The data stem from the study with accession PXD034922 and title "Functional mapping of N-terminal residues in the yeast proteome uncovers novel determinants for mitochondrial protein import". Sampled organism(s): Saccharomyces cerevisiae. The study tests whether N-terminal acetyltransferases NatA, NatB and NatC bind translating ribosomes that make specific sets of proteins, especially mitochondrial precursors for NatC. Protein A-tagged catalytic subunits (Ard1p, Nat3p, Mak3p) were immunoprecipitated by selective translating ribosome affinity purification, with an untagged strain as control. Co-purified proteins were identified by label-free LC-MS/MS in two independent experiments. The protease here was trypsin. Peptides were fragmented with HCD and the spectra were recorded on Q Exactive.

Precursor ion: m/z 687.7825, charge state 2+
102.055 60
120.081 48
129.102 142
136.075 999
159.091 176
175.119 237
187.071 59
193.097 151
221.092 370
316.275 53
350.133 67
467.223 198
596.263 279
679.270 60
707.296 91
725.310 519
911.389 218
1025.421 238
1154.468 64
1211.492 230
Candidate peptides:
  YGENWEEYER | almost certain, 99%
Mods: none; Elemental formula: C61H79N15O22; Calculated mass: 1373.5524 Da; Precursor error: -1.4 ppm; Matched intensity: 94%; Backbone bonds with an ion: 8 of 9; Source protein: Delta(14)-sterol reductase ERG24 (ERG24, P32462); Organism: Saccharomyces cerevisiae; Neutral mass: 1373.550 Da; Residues the ladder does not order: Y8-E9
Fragment assignments:
mz,ion
102.055,immonium E
136.075,immonium Y
159.091,immonium W
175.119,y1
187.071,internal-GE
193.097,a2
221.092,b2
350.133,b3
467.223,y3
596.263,y4
679.270,p-NH3²⁺
707.296,y5-H2O
725.310,y5
911.389,y6
1025.421,y7
1154.468,y8
1211.492,y9